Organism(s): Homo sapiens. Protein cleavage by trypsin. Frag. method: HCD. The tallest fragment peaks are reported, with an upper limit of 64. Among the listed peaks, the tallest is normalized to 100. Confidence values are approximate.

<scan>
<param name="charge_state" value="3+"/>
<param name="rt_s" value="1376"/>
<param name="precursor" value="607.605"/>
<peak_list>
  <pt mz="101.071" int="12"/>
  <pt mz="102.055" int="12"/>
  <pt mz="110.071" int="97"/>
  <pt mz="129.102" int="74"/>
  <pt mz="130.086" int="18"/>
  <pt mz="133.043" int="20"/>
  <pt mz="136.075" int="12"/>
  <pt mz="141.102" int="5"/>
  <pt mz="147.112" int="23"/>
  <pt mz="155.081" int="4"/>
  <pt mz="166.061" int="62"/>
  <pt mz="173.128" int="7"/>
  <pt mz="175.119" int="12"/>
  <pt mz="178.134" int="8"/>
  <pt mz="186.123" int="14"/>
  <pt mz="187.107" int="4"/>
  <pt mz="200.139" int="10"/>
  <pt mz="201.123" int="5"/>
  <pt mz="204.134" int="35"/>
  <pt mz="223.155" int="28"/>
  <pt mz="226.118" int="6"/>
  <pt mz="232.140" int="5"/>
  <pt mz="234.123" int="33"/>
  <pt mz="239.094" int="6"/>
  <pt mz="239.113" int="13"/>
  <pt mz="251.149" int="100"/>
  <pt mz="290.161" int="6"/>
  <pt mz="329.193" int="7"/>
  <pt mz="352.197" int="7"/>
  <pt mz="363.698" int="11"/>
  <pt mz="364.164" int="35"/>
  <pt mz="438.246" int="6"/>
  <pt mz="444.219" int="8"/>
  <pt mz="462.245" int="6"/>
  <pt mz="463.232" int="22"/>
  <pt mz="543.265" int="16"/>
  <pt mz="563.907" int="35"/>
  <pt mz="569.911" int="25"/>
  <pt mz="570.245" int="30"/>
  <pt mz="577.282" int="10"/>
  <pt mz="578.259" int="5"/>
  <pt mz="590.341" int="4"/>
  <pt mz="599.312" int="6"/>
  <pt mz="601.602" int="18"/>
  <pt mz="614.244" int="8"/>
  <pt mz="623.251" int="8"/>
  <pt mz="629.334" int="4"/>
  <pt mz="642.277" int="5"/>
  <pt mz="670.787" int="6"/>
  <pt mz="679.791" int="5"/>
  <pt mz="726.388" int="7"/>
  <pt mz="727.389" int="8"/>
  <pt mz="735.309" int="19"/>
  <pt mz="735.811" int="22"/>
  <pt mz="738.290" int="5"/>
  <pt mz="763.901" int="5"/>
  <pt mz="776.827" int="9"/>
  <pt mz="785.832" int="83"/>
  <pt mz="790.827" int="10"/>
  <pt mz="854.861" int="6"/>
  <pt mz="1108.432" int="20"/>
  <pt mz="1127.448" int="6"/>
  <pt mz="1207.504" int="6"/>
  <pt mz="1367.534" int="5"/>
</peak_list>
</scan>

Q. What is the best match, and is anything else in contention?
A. IHTGERPYEC[Carbamidomethyl]DVC[Carbamidomethyl]GK [very high]

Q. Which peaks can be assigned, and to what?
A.
mz,ion
102.06,imm E
110.07,imm H
129.10,y1-H2O
130.09,y1-NH3
133.04,imm C(cam)
136.08,imm Y
147.11,y1
186.12,y2-H2O
187.11,y2-NH3
204.13,y2
223.16,a2
239.11,int(HT)
251.15,b2
352.20,b3
364.16,y3
444.22,int(TGER)
463.23,y4
569.91,y14+++
570.25,y14+++ isotope
578.26,y5
601.60,p-H2O+++
642.28,y10++
670.79,b11-H2O++
679.79,b11++
735.31,y12++
735.81,y12++ isotope
738.29,y6
776.83,y13-H2O++
785.83,y13++
1127.45,y9